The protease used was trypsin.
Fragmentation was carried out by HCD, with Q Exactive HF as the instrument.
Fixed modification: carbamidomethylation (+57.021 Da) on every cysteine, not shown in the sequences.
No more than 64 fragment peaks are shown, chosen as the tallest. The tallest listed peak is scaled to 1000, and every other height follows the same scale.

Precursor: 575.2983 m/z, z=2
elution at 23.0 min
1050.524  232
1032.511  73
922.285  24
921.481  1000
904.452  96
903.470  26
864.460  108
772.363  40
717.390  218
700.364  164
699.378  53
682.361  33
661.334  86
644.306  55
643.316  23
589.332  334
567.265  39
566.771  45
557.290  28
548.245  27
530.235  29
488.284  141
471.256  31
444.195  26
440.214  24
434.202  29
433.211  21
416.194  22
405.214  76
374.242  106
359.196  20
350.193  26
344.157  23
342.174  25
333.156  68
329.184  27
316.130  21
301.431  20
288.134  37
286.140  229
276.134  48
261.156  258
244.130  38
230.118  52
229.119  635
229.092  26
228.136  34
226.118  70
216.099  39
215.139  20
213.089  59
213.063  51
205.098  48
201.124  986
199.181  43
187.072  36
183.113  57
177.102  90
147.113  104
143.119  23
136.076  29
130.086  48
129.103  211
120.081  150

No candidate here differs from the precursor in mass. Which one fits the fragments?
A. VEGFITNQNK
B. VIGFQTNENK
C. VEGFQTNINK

The answer is C. Totals of matched b and y ions: 10 for A, 3 for B and 13 for C.

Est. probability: 99%
Peak identities: y8 = 921.481, a2 = 201.124, b2 = 229.119, y5 = 589.332, y2 = 261.156, y9 = 1050.524, b3 = 286.140, y6 = 717.390, y1-H2O = 129.103, y6-NH3 = 700.364, Imm-F = 120.081, y4 = 488.284, y7 = 864.460, y3 = 374.242, y1 = 147.113, y8-NH3 = 904.452, int. GF-CO = 177.102, a4 = 405.214, y9-H2O = 1032.511, int. GFQ = 333.156, b6-H2O = 644.306, y6-H2O = 699.378, int. GF = 205.098, y1-NH3 = 130.086, int. FQ = 276.134, int. TN = 216.099, y2-NH3 = 244.130, int. EG = 187.072, int. NI = 228.136, y4-NH3 = 471.256, int. GFQT = 434.202, int. TNI = 329.184, y8-H2O = 903.470, y6-H2O++ = 350.193, int. QTN = 344.157, b4 = 433.211, y6++ = 359.196